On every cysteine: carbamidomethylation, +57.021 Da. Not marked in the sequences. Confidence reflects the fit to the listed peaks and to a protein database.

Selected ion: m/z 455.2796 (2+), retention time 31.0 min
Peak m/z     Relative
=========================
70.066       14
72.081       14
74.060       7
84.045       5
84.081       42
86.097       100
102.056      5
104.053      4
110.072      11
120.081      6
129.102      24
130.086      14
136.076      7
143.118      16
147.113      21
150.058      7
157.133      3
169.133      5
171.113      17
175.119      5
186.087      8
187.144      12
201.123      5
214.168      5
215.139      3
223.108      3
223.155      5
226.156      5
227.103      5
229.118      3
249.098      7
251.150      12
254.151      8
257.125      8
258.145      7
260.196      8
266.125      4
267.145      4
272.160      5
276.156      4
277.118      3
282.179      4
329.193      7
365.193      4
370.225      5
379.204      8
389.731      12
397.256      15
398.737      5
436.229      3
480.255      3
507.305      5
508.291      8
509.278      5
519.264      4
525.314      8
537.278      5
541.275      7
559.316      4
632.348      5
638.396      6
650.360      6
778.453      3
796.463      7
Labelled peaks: {"immonium L/I": 86.097, "immonium K-NH3": 84.081, "y1-H2O": 129.102, "y1": 147.113, "b2": 171.113, "a2": 143.118, "y3": 397.256, "y1-NH3": 130.086, "y7-H2O 2+": 389.731, "int(TI-CO)": 187.144, "int(HL)": 251.150, "immonium H": 110.072, "y4": 525.314, "y2": 260.196, "b3-H2O": 254.151, "y4-NH3": 508.291, "immonium T": 74.060, "y7": 796.463, "y5": 638.396, "b6": 650.360, "b3": 272.160, "y4-H2O": 507.305, "immonium Q-NH3": 84.045, "y7 2+": 398.737, "y6 2+": 370.225, "int(HL-CO)": 223.155, "b6-H2O": 632.348, "int(QH)": 266.125, "y7-H2O": 778.453, "int(TIQH)": 480.255, "int(TI)": 215.139}
Assignment: LGTIQHLK
Conf.: 0.99
Modified residues: none; Molecular formula: C41H72N12O11; Error: +0.3 ppm; Explained intensity: 68%; Cleavages seen: 7 of 7; Observed mass: 908.545 Da; Cleavage: one end was not made by the enzyme; Order taken from the database: none

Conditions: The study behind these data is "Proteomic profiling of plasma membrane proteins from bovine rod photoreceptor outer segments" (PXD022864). Species in the dataset: Bos taurus and Mus musculus. The sample: material: retina serial section; section number: 3. The protease here was trypsin. Precursors were fragmented using HCD; instrument: Q Exactive HF.